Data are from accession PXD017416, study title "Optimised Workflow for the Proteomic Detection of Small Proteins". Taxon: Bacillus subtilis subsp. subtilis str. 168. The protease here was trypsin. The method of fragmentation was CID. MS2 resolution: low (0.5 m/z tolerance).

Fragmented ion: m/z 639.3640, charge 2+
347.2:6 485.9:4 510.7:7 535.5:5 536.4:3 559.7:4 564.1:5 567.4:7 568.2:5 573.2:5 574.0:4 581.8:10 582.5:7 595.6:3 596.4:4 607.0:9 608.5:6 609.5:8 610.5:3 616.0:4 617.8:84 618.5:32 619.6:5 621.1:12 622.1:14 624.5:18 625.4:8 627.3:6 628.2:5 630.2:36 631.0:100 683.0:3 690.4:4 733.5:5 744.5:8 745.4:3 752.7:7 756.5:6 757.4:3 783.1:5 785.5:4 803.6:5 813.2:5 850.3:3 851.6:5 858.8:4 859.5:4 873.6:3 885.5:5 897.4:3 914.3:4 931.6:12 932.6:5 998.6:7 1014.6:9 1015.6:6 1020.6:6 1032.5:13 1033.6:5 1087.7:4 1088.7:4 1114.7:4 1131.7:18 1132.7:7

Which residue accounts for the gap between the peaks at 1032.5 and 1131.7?
The gap equals 99.2 and corresponds to valine (V), which has a residue mass of 99.1.

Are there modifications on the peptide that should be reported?
Yes; carbamylation on the N-terminus.

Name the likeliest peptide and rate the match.
(carb)-TLFERLQTVK
Estimated confidence: 90%

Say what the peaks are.
347.2 [y3], 567.4 [y9 2+], 630.2 [precursor-H2O 2+], 690.4 [b5], 744.5 [y6], 745.4 [y6 isotope], 785.5 [b6-H2O], 803.6 [b6], 873.6 [y7], 931.6 [b7], 932.6 [b7 isotope], 1014.6 [b8-H2O], 1020.6 [y8], 1032.5 [b8], 1033.6 [b8 isotope], 1131.7 [b9], 1132.7 [b9 isotope]

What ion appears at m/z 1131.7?
The annotation at m/z 1131.7 is b9, which stands for the first 9 residues (TLFERLQTV), charge 1+.

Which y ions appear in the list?
y3, y6, y7, y8 and y9.